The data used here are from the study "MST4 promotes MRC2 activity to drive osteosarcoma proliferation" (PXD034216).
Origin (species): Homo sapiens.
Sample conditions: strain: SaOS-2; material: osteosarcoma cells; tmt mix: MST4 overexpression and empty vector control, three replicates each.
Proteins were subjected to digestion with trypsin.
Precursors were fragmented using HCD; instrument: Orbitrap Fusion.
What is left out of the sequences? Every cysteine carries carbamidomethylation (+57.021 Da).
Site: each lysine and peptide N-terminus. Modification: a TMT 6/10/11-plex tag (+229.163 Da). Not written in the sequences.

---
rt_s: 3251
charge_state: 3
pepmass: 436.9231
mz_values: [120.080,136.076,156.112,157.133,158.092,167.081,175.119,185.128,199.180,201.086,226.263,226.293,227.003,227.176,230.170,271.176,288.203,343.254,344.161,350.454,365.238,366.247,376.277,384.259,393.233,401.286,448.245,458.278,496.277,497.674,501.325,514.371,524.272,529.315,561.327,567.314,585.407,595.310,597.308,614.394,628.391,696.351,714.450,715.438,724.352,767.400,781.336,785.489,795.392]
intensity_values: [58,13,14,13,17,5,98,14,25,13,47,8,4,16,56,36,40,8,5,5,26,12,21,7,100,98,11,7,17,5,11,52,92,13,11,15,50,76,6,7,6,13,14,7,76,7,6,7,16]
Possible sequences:
1. YMAEALLLR	99%
Molecular formula: C57[13C]4H102N13[15N]O15S; Calculated mass: 1307.7474 Da; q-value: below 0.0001; From protein: Mitochondrial import receptor subunit TOM70 (TOMM70, O94826); Measured neutral mass: 1307.747 Da; Stretches of unproven order: none
Annotated peaks: b(1) (393.233); y(3) (401.286); y(1) (175.119); b(2) (524.272); b(3) (595.310); b(4) (724.352); intact tag (230.170); y(4) (514.371); y(5) (585.407); y(2) (288.203); y(2)-NH3 (271.176); a(1) (365.238); int LL-CO (199.180); a(2) (496.277); y(1)-NH3 (158.092); b(5) (795.392); int LL (227.176); a(3) (567.314); y(6) (714.450); int AL (185.128); Imm-Y (136.076); int AL-CO (157.133); int AE (201.086); y(3)-NH3 (384.259); y(7) (785.489); a(5) (767.400)